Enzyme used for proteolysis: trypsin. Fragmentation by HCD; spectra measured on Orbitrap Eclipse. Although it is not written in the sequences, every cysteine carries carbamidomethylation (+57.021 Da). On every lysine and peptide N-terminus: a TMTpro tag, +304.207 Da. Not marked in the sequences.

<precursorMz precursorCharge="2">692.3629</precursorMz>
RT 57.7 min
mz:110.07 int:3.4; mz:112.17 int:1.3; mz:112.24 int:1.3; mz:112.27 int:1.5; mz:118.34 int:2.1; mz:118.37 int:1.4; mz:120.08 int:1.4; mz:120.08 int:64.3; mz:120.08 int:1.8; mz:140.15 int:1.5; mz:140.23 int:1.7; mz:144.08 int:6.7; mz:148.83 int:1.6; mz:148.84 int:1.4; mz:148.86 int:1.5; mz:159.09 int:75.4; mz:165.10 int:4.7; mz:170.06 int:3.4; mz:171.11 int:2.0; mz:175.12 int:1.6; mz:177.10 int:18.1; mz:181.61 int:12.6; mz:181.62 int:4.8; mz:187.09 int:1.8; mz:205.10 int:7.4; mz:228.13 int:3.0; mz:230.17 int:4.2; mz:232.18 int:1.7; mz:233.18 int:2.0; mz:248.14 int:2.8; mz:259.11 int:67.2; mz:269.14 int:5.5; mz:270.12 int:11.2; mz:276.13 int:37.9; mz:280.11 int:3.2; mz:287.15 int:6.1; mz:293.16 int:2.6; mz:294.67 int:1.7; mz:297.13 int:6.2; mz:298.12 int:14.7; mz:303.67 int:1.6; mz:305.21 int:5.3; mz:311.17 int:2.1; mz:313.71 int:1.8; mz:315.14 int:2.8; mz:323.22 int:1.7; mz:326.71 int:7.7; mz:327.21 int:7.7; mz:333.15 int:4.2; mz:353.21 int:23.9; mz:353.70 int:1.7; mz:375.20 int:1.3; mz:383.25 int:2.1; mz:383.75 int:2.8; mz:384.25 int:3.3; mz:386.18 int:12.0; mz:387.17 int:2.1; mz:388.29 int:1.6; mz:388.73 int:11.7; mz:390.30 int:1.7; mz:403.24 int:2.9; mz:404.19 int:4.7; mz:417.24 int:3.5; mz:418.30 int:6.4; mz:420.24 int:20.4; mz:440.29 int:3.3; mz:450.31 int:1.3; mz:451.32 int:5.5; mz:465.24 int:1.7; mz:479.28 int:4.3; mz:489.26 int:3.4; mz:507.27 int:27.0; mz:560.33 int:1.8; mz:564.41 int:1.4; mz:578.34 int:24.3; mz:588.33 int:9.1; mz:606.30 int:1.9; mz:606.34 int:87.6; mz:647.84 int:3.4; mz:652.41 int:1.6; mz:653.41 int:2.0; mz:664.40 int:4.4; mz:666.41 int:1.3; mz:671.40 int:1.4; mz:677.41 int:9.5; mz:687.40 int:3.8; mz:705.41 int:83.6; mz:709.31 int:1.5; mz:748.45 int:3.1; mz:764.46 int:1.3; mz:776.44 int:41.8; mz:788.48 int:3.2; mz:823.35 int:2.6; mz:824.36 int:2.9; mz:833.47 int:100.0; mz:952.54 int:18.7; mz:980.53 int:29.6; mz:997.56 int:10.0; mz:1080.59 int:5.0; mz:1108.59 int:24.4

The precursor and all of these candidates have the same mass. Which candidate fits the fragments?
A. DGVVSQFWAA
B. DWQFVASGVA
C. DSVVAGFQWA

Option C: DSVVAGFQWA.

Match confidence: 99%
Peak labels: 833.47 is b6; 606.34 is b3; 705.41 is b4; 159.09 is Imm-W; 120.08 is Imm-F; 776.44 is b5; 276.13 is y2; 980.53 is b7; 507.27 is b2; 1108.59 is b8; 578.34 is a3; 420.24 is b1; 952.54 is a7; 177.10 is int(GF-CO); 386.18 is y3-H2O; 677.41 is a4; 588.33 is b3-H2O; 205.10 is int(GF); 287.15 is int(QW-CO); 305.21 is whole tag; 1080.59 is a8; 404.19 is y3; 479.28 is a2; 333.15 is int(GFQ); 687.40 is b4-H2O; 489.26 is b2-H2O; 748.45 is a5; 228.13 is int(VAG); 315.14 is int(QW); 387.17 is y3-NH3; 171.11 is int(VA); 375.20 is int(VAGF)